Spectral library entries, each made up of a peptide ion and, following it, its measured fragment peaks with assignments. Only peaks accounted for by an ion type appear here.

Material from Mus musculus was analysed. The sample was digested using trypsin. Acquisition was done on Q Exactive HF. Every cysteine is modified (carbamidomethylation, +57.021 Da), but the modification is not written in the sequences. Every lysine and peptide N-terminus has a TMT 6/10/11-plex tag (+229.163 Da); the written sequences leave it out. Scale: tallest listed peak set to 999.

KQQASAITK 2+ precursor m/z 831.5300
230.171; 999 <cleaved tag> | 376.276; 285 <y1+> | 477.324; 211 <y2+> | 501.312; 62 <b5++> | 536.830; 63 <b6++>
559.435; 109 <a1+> | 587.430; 237 <b1+> | 590.408; 88 <y3+> | 661.445; 74 <y4+> | 687.491; 26 <a2+>
715.488; 118 <b2+> | 730.465; 23 <y5-H2O+> | 748.477; 87 <y5+> | 815.554; 44 <a3+> | 819.516; 84 <y6+>
822.525; 38 <prec-H2O++> | 823.022; 84 <prec-NH3++> | 843.551; 114 <b3+> | 886.592; 43 <a4+> | 914.589; 85 <b4+>
947.572; 53 <y7+> | 973.618; 35 <a5+> | 1001.618; 129 <b5+> | 1044.663; 56 <a6+> | 1054.640; 25 <b6-H2O+>
1057.628; 17 <y8-H2O+> | 1058.608; 39 <y8-NH3+> | 1072.655; 153 <b6+> | 1075.633; 75 <y8+> | 1157.740; 14 <a7+>
1185.737; 112 <b7+> | 1286.787; 45 <b8+>
Confidence in the match: very strong